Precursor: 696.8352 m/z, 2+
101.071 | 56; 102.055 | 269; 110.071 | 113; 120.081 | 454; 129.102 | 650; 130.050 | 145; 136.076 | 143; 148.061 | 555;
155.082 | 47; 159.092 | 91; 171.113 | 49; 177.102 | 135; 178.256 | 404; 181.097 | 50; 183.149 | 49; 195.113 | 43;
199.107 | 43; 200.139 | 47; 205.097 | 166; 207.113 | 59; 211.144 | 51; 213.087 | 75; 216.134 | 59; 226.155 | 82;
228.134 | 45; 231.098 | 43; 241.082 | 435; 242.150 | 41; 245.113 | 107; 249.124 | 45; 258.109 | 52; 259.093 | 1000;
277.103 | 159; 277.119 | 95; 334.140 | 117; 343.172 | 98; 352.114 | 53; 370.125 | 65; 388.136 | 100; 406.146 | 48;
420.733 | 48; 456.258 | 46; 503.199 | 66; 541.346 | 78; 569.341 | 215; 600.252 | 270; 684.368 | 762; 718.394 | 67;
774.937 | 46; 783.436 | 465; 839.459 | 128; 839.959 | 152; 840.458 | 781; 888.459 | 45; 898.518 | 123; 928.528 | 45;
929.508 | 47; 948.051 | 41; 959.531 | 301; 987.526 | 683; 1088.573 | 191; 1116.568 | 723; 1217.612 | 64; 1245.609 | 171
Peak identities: immonium E at 102.055; immonium F at 120.081; y1-H2O at 130.050; y1 at 148.061; internal GF-CO at 177.102; internal GF at 205.097; internal FE-CO at 249.124; y2-H2O at 259.093; y2 at 277.103; internal FE at 277.119; internal GFE at 334.140; b3 at 343.172; y3-H2O at 388.136; y3 at 406.146; b8²⁺ at 420.733; b4 at 456.258; a5 at 541.346; b5 at 569.341; b6 at 684.368; b7 at 783.436; b8 at 840.458; a9 at 959.531; b9 at 987.526; a10 at 1088.573; b10 at 1116.568; a11 at 1217.612; b11 at 1245.609
Putative peptide: ADRILDVGFEEE
Confidence in the match: 99%
Modified residues: none; Monoisotopic mass: 1391.6569 Da; Mass error: -0.7 ppm; Share of listed intensity explained: 67%; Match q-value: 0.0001; From protein: ATP-dependent RNA helicase DDX18 (DDX18, Q9NVP1); Residues: 335-346; Protein's organism: Homo sapiens; Residues the ladder does not order: A1-R3

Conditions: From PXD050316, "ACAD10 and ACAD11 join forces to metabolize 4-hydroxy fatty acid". The sample was sourced from Homo sapiens. Digestion enzyme: Glu-C. MS2 spectra: HCD, acquired on Orbitrap Fusion Lumos.